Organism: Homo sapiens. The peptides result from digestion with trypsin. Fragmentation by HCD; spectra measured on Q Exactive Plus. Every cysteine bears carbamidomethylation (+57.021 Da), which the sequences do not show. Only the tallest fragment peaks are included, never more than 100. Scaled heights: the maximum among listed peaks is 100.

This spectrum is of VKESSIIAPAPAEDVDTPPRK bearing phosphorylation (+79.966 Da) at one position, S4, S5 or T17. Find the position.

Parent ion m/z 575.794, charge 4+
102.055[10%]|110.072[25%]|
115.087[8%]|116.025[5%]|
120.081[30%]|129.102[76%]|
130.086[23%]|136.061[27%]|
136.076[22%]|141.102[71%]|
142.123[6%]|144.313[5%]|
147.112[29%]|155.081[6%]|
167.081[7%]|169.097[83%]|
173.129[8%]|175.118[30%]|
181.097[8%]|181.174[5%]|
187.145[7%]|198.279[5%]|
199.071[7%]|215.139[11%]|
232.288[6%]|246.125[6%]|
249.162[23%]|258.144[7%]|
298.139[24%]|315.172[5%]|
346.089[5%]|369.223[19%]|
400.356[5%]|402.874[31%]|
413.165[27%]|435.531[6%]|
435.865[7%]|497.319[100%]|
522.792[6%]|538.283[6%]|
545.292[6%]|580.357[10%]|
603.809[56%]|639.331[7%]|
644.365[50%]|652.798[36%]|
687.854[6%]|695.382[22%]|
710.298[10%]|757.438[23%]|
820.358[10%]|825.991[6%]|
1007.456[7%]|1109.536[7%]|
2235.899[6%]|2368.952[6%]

Supporting ion data: b6 at 644.365, y11++ at 652.798 and b7 at 757.438. Fit: T17, not S5. b6 at 644.365, y11++ at 652.798 and b7 at 757.438 can be explained by T17 but not by S4. The modification resides on T17; written in full, VKESSIIAPAPAEDVDT[Phospho]PPRK.

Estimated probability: 99%
Labelled peaks: [(497.32, "y4"), (129.10, "y1-H2O"), (603.81, "y11-H3PO4++"), (644.37, "b6"), (652.80, "y11++"), (147.11, "y1"), (413.17, "internal PAED"), (298.14, "internal PAE"), (130.09, "y1-NH3"), (249.16, "y4++"), (757.44, "b7"), (695.38, "y6-H3PO4"), (580.36, "y5-H3PO4"), (102.06, "imm E"), (639.33, "y12-H3PO4++"), (435.87, "y11+++ isotope"), (1007.46, "y8"), (687.85, "y13-H3PO4++"), (435.53, "y11+++")]